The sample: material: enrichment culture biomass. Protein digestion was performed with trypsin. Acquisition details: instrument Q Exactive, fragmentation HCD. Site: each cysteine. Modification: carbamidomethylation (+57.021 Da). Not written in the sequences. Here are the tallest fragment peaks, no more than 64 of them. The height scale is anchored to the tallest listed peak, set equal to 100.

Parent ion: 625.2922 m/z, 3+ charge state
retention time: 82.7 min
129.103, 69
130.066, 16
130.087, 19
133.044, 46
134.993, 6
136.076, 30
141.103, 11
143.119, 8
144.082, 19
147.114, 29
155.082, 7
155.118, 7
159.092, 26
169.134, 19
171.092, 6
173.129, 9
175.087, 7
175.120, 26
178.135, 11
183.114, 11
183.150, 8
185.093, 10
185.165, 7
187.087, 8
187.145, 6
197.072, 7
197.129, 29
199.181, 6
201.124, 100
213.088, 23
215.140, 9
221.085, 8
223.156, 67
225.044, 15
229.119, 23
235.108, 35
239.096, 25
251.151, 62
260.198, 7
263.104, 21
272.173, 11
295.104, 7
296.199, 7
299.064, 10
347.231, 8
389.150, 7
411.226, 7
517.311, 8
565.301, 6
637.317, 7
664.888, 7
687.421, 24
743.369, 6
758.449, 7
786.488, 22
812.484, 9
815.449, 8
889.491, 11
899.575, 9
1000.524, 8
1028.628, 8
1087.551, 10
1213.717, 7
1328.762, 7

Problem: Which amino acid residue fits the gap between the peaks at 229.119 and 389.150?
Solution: Peak-to-peak difference 160.031; matches cysteine (C) with carbamidomethylation, residue mass 160.031.

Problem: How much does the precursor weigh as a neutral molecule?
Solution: 1872.855 Da, calculated as (m/z − 1.00728) × 3.

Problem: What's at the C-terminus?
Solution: K (lysine).

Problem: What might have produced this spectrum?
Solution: DLCPDWSGQHIW[+31.9898]SLK (prob. 90%)

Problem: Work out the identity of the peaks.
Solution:
- y_1-H2O, 129.10
- y_1-NH3, 130.09
- C(cam) immonium, 133.04
- y_1, 147.11
- W immonium, 159.09
- a_2, 201.12
- b_2, 229.12
- y_2, 260.20
- y_3, 347.23
- b_3, 389.15
- y_4, 565.30
- y_10 2+, 637.32
- y_12 2+, 743.37
- y_6, 815.45
- y_8, 1000.52
- y_9, 1087.55

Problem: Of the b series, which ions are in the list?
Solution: b2 and b3.

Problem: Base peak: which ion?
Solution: Assignment for m/z 201.124: a_2, i.e. the first 2 residues (DL), charge 1+, minus CO.

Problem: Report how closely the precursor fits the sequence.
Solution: m/z (calc) = 625.2894; error = +4.4 ppm.